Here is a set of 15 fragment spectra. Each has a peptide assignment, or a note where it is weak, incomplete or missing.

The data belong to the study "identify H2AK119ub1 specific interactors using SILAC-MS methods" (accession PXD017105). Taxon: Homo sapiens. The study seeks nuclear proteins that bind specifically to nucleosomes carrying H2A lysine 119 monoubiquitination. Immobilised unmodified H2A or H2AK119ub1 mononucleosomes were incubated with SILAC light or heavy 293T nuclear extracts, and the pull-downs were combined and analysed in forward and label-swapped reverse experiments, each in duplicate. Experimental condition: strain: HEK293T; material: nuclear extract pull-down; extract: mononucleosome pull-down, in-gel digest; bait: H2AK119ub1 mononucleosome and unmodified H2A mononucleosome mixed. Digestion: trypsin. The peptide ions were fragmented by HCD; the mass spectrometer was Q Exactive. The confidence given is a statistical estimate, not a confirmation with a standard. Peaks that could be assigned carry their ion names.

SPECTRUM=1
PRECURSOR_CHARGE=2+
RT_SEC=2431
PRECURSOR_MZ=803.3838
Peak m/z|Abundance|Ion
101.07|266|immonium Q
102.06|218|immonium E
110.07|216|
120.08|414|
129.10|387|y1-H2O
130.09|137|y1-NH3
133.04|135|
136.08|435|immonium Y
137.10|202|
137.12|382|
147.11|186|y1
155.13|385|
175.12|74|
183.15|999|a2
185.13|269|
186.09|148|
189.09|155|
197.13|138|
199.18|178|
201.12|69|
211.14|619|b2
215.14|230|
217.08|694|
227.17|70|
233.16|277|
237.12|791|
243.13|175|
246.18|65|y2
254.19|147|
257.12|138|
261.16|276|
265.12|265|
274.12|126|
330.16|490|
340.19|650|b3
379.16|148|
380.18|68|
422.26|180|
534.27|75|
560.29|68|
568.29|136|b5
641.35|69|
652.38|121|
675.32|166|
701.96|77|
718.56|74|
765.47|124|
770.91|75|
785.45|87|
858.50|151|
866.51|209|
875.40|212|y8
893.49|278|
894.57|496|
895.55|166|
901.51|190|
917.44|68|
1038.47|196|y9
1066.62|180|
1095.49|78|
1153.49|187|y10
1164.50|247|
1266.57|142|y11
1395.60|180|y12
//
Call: PLEIDYGQDEEAVK, very high
Calculated monoisotopic mass: 1604.7570 Da
Observed mass: 1604.753 Da
Order not fixed by the main ion series: P1-L2, G7-A12

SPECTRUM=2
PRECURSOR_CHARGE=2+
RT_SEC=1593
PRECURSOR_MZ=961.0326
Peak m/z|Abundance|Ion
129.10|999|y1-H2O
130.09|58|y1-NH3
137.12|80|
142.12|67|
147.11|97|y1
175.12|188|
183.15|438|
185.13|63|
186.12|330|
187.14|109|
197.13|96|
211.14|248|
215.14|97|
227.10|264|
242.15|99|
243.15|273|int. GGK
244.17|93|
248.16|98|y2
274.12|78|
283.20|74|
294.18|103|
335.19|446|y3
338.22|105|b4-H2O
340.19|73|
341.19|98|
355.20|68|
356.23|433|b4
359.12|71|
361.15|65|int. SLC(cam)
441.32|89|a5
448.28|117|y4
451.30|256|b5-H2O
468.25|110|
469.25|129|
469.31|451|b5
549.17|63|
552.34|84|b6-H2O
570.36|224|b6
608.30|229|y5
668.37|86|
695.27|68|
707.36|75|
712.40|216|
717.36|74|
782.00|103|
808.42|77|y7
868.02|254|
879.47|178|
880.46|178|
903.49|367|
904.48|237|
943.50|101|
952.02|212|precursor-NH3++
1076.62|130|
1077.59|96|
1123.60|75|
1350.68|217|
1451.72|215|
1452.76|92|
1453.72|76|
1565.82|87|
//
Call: LGGKLTGTANKASLC(cam)ISTK selected as M+1, high; else LGGKLTGTAN(deam)KASLC(cam)ISTK, very low
Calculated monoisotopic mass: 1919.0510 Da
Observed mass: 1920.051 Da (M+1 peak)
Order not fixed by the main ion series: L1-K4, G7-A12, S13-L14

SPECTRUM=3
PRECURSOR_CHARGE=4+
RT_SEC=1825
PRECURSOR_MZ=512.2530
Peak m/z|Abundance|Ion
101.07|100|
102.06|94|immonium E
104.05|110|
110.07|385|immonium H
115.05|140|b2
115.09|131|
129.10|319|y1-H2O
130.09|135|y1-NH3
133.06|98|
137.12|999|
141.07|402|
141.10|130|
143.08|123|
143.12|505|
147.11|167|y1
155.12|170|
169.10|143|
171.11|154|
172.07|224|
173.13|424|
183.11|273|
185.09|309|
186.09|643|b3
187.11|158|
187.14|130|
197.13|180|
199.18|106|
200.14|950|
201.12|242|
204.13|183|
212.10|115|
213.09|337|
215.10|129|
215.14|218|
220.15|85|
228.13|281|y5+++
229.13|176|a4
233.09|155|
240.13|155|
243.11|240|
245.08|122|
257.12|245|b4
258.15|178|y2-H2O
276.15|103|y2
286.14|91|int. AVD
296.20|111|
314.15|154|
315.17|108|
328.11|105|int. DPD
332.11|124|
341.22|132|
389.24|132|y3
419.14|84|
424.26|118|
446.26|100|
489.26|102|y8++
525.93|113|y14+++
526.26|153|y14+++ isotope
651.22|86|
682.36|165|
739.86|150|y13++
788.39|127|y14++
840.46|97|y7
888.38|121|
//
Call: GGAAVDPDSGLEHSAH(cam)VLEK, moderate
Observed mass: 2044.983 Da

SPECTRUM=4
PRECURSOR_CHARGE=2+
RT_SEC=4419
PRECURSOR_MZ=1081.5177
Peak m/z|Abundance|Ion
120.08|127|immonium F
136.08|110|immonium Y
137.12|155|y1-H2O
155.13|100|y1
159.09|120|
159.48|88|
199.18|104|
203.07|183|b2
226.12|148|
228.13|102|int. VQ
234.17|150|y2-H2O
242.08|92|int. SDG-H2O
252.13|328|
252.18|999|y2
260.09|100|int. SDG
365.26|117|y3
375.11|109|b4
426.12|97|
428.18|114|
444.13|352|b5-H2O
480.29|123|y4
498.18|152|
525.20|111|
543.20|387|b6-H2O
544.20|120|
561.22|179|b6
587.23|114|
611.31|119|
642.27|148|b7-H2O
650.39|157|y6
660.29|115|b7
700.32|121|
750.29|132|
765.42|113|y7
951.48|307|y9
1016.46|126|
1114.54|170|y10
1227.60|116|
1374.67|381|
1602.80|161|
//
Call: DSDGSVVQFLYGEDGLDIPK(+8), high
Calculated monoisotopic mass: 2161.0306 Da
Observed mass: 2161.021 Da
Order not fixed by the main ion series: D1-S2, D3-G4, S5-V6, Q8-L10, G12-E13, G15-L16

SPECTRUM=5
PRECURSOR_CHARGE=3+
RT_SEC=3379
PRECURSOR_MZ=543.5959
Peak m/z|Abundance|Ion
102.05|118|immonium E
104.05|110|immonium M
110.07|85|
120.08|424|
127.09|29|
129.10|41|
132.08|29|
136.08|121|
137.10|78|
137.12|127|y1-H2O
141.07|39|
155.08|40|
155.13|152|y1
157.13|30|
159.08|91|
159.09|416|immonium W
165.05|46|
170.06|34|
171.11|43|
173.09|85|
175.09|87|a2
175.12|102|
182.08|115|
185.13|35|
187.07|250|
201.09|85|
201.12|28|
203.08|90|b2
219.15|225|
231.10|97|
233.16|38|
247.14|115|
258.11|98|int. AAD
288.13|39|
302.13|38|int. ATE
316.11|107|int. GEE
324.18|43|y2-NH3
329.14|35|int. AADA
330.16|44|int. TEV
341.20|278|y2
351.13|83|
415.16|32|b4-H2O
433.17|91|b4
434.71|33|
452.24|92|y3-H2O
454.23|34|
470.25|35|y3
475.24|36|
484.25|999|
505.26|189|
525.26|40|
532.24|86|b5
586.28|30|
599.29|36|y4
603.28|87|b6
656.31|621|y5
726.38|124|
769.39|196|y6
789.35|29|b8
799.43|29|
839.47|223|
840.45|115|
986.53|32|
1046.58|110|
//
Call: MATEVAADALGEEWK(+8), very high
Calculated monoisotopic mass: 1627.7643 Da
Observed mass: 1627.766 Da
Order not fixed by the main ion series: M1-A2, T3-E4, A7-D8

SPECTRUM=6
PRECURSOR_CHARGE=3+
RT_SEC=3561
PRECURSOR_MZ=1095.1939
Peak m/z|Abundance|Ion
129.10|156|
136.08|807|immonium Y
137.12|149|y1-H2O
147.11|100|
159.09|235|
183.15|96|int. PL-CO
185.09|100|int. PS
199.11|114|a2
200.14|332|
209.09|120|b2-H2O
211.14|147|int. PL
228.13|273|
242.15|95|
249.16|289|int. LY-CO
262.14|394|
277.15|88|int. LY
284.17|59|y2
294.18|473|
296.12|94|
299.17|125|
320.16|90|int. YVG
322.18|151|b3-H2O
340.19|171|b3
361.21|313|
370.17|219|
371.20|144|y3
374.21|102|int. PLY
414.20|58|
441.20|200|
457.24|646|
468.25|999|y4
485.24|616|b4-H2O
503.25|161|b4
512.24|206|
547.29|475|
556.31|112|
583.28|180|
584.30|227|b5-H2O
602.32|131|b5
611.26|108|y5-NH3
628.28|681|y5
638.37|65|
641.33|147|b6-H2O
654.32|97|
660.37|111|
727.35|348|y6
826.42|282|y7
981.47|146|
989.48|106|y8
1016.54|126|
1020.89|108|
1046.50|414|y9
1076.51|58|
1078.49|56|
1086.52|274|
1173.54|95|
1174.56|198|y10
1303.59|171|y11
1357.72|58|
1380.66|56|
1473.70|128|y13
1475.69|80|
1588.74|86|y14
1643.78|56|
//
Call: EPLYVGVDDDK(+8)ANATVDGLEQGYVVC(cam)PSEK(+8), very high
Calculated monoisotopic mass: 3282.5573 Da
Observed mass: 3282.560 Da
Order not fixed by the main ion series: E1-L3, G6-V16, G18-L19, E29-K30

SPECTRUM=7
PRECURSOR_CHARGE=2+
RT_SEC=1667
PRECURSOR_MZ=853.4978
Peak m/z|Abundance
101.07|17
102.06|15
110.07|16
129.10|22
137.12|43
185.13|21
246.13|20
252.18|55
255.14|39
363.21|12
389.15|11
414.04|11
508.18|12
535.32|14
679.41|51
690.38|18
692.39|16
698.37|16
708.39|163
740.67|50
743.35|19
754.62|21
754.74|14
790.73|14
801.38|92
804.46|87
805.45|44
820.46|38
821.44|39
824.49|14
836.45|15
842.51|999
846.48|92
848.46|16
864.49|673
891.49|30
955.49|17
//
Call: unassigned
Observed mass: 1704.981 Da

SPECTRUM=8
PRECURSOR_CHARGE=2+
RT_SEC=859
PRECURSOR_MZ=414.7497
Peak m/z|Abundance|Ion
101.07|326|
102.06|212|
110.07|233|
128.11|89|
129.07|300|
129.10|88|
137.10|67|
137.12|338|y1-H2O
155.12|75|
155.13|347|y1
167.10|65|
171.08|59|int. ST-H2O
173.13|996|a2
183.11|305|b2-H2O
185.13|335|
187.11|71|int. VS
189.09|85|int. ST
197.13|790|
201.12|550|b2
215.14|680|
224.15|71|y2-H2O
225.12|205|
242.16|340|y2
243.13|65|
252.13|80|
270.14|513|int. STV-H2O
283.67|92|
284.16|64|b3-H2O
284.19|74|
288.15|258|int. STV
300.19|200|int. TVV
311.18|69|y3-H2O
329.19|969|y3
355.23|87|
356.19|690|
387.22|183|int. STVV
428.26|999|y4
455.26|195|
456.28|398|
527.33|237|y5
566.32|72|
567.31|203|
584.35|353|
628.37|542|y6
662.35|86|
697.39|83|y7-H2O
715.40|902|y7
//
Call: ISTVVSSK(+8), very high
Calculated monoisotopic mass: 827.4844 Da
Observed mass: 827.485 Da
Order not fixed by the main ion series: none

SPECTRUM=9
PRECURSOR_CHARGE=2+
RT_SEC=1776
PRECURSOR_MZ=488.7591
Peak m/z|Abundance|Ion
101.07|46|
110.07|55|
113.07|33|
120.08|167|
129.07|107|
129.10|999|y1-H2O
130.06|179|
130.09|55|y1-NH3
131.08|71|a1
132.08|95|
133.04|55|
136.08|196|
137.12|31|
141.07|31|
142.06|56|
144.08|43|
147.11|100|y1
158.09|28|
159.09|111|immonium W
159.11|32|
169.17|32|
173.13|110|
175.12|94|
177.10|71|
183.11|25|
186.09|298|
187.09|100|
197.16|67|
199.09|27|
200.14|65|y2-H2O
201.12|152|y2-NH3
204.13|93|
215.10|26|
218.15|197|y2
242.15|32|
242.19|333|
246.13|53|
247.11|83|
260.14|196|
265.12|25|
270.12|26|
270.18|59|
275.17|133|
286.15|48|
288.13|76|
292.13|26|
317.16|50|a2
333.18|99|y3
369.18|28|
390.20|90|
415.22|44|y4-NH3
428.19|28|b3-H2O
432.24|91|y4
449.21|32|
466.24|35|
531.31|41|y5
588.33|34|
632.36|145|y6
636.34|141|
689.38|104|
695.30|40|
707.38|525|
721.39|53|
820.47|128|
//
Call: (cam)-TWTVVDAK, moderate
Observed mass: 975.504 Da

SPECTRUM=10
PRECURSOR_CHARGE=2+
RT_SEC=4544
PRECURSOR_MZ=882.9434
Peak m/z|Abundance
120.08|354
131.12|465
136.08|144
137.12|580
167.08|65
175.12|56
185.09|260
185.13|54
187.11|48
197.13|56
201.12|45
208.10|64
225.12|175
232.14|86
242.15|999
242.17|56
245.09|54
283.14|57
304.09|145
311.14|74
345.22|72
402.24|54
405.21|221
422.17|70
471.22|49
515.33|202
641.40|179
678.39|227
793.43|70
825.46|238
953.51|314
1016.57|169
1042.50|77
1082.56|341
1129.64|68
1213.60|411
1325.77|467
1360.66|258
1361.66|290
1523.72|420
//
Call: not identified
Observed mass: 1763.872 Da

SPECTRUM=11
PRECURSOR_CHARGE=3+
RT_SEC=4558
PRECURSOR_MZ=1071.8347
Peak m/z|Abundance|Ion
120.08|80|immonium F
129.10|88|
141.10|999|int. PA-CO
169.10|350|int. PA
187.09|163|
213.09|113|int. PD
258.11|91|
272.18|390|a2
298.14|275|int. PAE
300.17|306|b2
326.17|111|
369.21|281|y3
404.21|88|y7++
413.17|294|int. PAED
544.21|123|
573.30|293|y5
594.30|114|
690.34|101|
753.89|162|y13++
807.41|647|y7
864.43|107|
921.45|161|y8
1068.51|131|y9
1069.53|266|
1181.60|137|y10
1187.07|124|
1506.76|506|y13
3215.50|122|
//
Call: LWPAEDM(ox)PFTESGMVPDILFNPHGFPSR(+10), low; else LWPAEDMPFTESGM(ox)VPDILFNPHGFPSR(+10), very low
Observed mass: 3212.482 Da

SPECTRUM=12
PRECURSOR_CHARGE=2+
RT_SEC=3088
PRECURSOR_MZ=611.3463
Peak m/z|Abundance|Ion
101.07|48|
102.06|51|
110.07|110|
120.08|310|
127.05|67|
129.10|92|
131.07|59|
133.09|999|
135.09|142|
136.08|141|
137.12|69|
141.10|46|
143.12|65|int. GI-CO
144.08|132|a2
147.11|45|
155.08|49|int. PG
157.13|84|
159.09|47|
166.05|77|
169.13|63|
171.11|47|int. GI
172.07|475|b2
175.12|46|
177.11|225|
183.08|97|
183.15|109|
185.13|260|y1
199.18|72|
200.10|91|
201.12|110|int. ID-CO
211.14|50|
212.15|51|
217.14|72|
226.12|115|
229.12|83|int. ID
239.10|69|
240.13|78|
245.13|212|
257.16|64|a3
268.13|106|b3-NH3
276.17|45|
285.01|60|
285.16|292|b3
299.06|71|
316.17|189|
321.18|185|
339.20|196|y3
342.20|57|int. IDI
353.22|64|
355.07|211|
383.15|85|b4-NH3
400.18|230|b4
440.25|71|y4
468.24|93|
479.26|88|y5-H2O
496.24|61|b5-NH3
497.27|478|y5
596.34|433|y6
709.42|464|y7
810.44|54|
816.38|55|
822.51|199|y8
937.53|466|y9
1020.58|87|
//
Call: NGIDILVGTPGR(+10), very high
Calculated monoisotopic mass: 1220.6753 Da
Observed mass: 1220.678 Da
Order not fixed by the main ion series: N1-G2, P10-G11

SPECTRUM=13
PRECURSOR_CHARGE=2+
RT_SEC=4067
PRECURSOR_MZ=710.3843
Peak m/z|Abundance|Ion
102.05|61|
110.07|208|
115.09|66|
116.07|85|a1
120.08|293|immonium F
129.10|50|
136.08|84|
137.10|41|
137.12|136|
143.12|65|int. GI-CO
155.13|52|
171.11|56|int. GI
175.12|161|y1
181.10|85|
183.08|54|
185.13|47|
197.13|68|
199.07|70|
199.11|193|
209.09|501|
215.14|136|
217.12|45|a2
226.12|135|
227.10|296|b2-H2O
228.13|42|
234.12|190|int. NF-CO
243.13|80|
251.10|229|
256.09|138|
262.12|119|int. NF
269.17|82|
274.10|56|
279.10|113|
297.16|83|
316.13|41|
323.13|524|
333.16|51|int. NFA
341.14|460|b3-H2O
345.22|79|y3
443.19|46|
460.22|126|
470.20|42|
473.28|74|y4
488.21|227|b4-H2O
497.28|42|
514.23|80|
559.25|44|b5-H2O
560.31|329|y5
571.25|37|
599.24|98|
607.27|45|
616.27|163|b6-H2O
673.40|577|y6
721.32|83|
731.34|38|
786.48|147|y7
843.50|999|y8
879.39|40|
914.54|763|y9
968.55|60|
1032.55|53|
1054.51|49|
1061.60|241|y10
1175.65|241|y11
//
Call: (ac)-TTNFAGILSQGLR, moderate
Observed mass: 1418.754 Da

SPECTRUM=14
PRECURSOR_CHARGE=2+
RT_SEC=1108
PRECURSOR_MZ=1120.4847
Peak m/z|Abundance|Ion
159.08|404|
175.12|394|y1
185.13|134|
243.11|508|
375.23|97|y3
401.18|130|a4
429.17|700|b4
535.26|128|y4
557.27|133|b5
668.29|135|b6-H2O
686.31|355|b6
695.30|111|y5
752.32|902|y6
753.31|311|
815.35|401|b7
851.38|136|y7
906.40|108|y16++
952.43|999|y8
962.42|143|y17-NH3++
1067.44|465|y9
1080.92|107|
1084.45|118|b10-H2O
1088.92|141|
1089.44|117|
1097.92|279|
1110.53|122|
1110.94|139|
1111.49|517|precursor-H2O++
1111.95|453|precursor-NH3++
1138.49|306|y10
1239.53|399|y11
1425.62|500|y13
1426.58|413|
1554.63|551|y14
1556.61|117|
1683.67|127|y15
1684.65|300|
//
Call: (cam)-AGNEKEEGETADTVGC(cam)C(cam)SLR, very low; else AGNE(cam)KEEGETADTVGC(cam)C(cam)SLR, very low
Observed mass: 2238.955 Da

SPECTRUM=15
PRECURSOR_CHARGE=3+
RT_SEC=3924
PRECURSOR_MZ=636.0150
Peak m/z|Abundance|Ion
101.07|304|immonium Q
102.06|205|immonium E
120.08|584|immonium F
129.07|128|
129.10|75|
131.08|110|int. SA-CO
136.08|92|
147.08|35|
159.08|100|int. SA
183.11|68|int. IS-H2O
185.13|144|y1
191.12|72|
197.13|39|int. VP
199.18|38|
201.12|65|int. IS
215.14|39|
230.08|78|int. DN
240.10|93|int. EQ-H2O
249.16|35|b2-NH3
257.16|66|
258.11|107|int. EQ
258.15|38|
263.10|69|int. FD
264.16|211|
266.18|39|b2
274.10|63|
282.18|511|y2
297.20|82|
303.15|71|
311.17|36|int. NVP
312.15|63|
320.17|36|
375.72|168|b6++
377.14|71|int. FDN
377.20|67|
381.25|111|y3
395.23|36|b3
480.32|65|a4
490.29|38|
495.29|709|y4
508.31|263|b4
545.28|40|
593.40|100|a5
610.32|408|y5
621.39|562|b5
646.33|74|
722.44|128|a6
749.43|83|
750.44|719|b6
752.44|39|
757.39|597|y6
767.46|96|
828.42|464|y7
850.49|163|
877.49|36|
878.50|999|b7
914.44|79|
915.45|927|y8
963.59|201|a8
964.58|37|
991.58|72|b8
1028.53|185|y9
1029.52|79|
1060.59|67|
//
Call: VR(+10)ELLEQISAFDNVPR(+10), very high
Calculated monoisotopic mass: 1905.0223 Da
Observed mass: 1905.023 Da
Order not fixed by the main ion series: V1-R2